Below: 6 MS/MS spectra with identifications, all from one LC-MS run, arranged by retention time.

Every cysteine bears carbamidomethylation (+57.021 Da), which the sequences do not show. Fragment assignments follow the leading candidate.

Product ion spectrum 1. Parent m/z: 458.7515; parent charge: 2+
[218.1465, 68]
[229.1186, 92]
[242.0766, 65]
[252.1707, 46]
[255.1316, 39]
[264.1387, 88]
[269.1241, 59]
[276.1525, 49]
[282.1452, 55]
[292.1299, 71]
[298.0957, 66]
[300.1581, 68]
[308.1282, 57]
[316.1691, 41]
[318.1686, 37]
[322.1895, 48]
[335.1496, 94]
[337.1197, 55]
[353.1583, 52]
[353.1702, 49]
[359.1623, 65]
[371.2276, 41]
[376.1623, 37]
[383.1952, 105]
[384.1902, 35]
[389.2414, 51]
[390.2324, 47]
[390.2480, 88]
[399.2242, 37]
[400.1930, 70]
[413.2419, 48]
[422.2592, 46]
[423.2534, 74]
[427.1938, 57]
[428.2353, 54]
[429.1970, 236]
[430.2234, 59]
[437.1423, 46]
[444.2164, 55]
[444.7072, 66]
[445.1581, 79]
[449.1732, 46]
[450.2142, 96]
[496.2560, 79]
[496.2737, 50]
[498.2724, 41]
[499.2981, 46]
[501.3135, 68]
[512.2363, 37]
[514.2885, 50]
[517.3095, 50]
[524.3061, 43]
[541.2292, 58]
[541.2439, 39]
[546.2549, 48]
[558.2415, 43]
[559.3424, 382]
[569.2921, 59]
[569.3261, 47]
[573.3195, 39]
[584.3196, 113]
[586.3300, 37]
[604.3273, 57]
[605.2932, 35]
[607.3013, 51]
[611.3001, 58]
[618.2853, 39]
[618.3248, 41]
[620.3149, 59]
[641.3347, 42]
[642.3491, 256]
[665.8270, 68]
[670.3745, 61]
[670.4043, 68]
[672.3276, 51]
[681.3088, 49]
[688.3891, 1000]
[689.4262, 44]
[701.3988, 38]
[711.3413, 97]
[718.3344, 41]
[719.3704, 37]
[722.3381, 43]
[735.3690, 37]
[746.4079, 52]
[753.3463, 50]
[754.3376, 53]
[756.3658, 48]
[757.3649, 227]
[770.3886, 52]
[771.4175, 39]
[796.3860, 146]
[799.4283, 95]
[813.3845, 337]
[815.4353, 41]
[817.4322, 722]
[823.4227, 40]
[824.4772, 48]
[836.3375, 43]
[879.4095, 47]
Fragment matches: 389.2414: y3+ +EIK | 559.3424: y5+ +GL | 688.3891: y6+ +E | 817.4322: y7+ +E | 229.1186: b2+ +VE | 770.3886: b7+ | 371.2276: y3-H2O+ | 670.3745: y6-H2O+ | 799.4283: y7-H2O+ | 282.1452: int EGL-H2O | 300.1581: int EGL | 413.2419: int GLEI | 429.1970: int EEGL
Leading candidate: VEEGLEIK - confident

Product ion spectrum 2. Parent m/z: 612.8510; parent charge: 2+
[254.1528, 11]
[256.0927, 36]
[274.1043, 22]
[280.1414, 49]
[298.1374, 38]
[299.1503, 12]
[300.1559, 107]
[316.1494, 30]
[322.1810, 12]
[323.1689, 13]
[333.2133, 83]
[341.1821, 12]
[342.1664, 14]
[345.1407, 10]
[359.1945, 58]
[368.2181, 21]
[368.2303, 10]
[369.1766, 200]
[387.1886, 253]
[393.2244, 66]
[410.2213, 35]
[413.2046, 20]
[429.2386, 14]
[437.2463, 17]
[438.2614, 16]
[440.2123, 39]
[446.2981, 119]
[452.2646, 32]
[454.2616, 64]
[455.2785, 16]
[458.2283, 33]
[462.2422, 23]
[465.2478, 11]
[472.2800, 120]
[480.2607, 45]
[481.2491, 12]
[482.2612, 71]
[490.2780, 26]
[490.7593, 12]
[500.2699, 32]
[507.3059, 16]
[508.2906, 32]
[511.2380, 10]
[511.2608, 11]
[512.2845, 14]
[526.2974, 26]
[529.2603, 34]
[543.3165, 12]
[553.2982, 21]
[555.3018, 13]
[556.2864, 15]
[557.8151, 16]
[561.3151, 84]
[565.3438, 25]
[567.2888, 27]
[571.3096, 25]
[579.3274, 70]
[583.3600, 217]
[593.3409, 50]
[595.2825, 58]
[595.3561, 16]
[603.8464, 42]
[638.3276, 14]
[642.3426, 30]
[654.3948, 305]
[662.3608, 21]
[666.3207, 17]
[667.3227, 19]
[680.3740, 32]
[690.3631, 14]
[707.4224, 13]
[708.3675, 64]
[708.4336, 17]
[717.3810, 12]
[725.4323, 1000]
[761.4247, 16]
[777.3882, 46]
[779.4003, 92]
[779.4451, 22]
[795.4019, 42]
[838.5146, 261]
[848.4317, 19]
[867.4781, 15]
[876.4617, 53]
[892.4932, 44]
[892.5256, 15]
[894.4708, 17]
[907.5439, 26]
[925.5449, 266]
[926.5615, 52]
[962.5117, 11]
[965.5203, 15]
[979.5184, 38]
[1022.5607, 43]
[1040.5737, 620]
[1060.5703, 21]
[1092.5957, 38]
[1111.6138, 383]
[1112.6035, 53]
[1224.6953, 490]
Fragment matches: 333.2133: y3+ +SVK | 446.2981: y4+ +L | 583.3600: y5+ +H | 654.3948: y6+ +A | 725.4323: y7+ +A | 838.5146: y8+ +I | 925.5449: y9+ +S | 1040.5737: y10+ +D | 1111.6138: y11+ +A | 300.1559: b3+ +LAD | 387.1886: b4+ +S | 500.2699: b5+ +I | 571.3096: b6+ +A | 642.3426: b7+ +A | 779.4003: b8+ +H | 892.4932: b9+ +L | 979.5184: b10+ +S | 565.3438: y5-H2O+ | 707.4224: y7-H2O+ | 907.5439: y9-H2O+ | 1022.5607: y10-H2O+ | 369.1766: b4-H2O+ | 482.2612: b5-H2O+ | 553.2982: b6-H2O+ | 1060.5703: b11-H2O+ | 359.1945: a4+ | 472.2800: a5+ | 543.3165: a6+ | 603.8464: parent-H2O++ | 1224.6953: parent+ | 256.0927: int ADS-H2O | 274.1043: int ADS | 280.1414: int AAH | 316.1494: int DSI | 393.2244: int IAAH
Leading candidate: LADSIAAHLSVK - confident

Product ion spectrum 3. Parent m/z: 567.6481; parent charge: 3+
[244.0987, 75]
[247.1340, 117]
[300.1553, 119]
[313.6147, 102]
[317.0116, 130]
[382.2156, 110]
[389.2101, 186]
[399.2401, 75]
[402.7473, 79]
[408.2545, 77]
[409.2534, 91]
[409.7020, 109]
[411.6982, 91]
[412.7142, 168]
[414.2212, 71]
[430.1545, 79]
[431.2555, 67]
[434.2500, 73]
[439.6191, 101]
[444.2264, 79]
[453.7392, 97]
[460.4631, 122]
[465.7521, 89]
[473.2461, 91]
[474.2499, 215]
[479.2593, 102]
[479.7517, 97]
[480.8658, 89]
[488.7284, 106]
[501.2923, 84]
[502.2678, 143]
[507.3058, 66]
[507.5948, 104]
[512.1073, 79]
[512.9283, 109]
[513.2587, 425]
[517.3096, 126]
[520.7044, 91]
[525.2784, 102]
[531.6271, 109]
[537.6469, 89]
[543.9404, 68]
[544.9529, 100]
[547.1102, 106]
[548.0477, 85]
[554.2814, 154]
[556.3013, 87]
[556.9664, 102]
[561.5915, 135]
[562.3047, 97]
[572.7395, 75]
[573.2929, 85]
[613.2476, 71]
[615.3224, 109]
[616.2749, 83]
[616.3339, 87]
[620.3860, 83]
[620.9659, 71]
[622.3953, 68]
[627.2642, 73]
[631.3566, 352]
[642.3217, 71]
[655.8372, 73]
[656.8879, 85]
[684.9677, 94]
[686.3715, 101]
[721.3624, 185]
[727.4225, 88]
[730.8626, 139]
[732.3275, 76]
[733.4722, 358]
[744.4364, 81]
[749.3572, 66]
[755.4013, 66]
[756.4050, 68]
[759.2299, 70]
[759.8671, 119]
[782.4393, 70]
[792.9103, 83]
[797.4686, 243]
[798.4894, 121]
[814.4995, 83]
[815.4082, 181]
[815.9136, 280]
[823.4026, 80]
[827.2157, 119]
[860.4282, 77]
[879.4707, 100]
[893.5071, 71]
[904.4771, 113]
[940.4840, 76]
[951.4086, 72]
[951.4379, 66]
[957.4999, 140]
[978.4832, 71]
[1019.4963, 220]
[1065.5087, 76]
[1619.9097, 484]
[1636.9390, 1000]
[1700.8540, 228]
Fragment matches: 389.2101: y3+ +VDR | 517.3096: y4+ +K | 631.3566: y5+ +N | 744.4364: y6+ +I | 904.4771: y7+ +C | 474.2499: b4+ | 797.4686: b7+ +PIL | 399.2401: b7++ | 957.4999: b8+ +C | 479.2593: b8++ | 727.4225: y6-NH3+ | 444.2264: y7-NH3++ | 507.3058: b5-CH4SO+ | 554.2814: b5-NH3+ | 620.3860: b6-CH4SO+ | 733.4722: b7-CH4SO+ | 893.5071: b8-CH4SO+ | 940.4840: b8-NH3+ | 755.4013: b13-NH3++
Leading candidate: M[Oxidation]GLRPILCINKVDR - fairly confident

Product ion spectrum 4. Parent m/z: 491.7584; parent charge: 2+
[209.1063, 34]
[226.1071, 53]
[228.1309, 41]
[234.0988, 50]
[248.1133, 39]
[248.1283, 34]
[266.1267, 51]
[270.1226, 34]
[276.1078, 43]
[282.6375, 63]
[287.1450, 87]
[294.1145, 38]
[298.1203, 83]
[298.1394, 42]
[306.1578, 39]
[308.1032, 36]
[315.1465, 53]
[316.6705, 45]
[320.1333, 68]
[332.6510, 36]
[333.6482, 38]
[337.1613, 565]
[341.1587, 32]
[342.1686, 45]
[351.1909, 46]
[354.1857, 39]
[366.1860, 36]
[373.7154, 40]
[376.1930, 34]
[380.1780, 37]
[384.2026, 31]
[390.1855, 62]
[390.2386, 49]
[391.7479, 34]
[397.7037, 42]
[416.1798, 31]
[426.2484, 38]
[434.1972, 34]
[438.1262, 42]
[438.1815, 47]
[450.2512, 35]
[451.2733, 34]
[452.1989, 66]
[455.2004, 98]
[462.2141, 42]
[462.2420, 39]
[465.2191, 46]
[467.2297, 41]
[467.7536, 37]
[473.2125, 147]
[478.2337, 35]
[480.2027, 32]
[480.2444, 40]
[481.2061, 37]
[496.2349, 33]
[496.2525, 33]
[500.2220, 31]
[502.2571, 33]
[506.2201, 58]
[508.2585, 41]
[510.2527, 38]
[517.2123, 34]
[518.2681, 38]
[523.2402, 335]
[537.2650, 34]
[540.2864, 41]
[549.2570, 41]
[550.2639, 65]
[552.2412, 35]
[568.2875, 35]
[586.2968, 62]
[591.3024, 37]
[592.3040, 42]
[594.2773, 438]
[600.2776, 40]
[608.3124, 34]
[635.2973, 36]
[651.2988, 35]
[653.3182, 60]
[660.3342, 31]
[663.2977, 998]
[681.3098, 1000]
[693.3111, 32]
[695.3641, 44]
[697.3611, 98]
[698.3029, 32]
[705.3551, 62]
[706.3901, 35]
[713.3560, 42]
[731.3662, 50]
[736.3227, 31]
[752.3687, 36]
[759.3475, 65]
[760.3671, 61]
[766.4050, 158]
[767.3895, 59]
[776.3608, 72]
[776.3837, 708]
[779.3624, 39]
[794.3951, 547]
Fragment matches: 209.1063: b2+ +AH | 337.1613: b3+ +Q | 523.2402: b4+ +W | 594.2773: b5+ +A | 681.3098: b6+ +S | 341.1587: b6++ | 794.3951: b7+ +L | 397.7037: b7++ | 320.1333: b3-NH3+ | 663.2977: b6-H2O+ | 776.3837: b7-H2O+ | 653.3182: a6+ | 266.1267: int HQ | 315.1465: int QW | 473.2125: int QWAS
Leading candidate: AHQWASLLG - confident

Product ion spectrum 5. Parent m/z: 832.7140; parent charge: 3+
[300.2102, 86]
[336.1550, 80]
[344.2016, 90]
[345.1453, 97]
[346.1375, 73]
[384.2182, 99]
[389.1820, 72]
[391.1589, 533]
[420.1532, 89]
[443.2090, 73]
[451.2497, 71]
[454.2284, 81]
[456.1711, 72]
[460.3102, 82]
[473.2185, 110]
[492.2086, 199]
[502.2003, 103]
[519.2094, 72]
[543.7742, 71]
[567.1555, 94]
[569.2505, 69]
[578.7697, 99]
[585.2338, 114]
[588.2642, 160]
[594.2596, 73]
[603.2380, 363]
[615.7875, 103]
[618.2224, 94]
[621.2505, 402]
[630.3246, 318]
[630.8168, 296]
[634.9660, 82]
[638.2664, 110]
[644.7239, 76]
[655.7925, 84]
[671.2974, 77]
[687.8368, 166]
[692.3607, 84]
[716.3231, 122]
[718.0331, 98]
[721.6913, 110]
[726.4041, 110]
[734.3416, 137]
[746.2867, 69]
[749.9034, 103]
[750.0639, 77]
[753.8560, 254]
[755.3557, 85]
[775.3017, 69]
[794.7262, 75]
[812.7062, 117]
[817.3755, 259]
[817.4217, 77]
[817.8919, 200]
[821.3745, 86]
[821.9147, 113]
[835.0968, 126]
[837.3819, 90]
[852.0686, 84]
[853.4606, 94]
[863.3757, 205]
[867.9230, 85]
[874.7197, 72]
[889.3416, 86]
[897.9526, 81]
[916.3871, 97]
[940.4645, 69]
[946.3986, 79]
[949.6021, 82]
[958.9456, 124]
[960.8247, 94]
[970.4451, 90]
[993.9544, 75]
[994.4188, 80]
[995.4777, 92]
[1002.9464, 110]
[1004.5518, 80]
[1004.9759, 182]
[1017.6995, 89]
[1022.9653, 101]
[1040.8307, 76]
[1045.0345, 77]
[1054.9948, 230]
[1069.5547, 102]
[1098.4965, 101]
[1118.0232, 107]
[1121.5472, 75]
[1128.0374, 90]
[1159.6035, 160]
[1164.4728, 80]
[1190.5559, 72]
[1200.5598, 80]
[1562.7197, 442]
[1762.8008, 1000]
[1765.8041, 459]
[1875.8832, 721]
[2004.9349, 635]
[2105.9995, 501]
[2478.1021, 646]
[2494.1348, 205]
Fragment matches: 630.3246: y10++ | 687.8368: y11++ +D | 1562.7197: y13+ +GM | 817.3755: y14++ +A | 1762.8008: y15+ +E | 1875.8832: y16+ +I | 2004.9349: y17+ +E | 2105.9995: y18+ +T | 391.1589: b4+ | 492.2086: b5+ +T | 621.2505: b6+ +E | 734.3416: b7+ +I | 863.3757: b8+ +E | 993.9544: y17-H2O++ | 1118.0232: y19-H2O++ | 603.2380: b6-H2O+ | 716.3231: b7-H2O+ | 916.3871: b9-H2O+ | 1022.9653: b19-H2O++
Leading candidate: GADFTEIEAGMDPALRQEMMQR - fairly confident

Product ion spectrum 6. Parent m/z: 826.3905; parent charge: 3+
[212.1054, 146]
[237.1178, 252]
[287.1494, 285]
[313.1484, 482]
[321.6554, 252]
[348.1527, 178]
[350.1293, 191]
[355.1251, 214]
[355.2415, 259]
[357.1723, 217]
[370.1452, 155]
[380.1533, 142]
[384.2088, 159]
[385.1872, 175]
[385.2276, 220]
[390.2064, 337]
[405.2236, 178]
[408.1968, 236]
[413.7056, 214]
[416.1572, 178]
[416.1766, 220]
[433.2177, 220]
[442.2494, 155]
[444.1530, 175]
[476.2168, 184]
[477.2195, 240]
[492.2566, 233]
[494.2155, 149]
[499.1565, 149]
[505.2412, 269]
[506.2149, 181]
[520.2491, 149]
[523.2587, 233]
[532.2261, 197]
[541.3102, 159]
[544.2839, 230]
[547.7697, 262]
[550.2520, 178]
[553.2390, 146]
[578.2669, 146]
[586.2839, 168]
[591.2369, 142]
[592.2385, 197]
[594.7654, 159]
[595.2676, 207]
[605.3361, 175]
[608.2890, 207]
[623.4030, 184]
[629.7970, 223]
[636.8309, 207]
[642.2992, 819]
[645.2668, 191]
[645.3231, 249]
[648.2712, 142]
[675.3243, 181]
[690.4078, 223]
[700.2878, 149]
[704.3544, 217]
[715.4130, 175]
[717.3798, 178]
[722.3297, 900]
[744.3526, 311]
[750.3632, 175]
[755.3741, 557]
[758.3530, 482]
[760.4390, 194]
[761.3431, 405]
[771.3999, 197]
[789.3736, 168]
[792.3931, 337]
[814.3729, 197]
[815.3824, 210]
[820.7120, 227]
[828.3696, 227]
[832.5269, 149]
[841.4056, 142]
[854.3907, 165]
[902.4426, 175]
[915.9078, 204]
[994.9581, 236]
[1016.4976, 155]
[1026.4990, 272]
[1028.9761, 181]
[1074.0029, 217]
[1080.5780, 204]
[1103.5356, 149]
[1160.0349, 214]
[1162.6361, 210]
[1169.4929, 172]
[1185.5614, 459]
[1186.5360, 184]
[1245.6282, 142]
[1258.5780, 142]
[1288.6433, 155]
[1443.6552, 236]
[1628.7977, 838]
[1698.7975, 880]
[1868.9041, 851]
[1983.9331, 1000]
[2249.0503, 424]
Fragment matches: 390.2064: y3+ +TNR | 505.2412: y4+ +D | 642.2992: y5+ +H | 321.6554: y5++ | 755.3741: y6+ +L | 413.7056: y7++ +A | 1026.4990: y9+ +AE | 1186.5360: y10+ +C | 1443.6552: y12+ +WA | 722.3297: y12++ | 814.3729: y14++ +IA | 1698.7975: y15+ +A | 1868.9041: y17+ +GL | 1983.9331: y18+ +D | 1074.0029: y19++ +Y | 1160.0349: y21++ +AT | 494.2155: b5+ | 1169.4929: y10-NH3+ | 841.4056: y15-NH3++ | 212.1054: b3-H2O+ | 313.1484: b4-H2O+ | 476.2168: b5-H2O+ | 591.2369: b6-H2O+ | 648.2712: b7-H2O+ | 761.3431: b8-H2O+ | 1016.4976: b11-H2O+ | 820.7120: parent-NH3+++
Leading candidate: GTATYDGLAIAWACAEALHDTNR - confident

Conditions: The sample is from Caulobacter vibrioides NA1000. Conditions of this sample: strain: NA1000; material: whole cells. Digestion was done with trypsin. What were the spectra measured on? timsTOF Pro.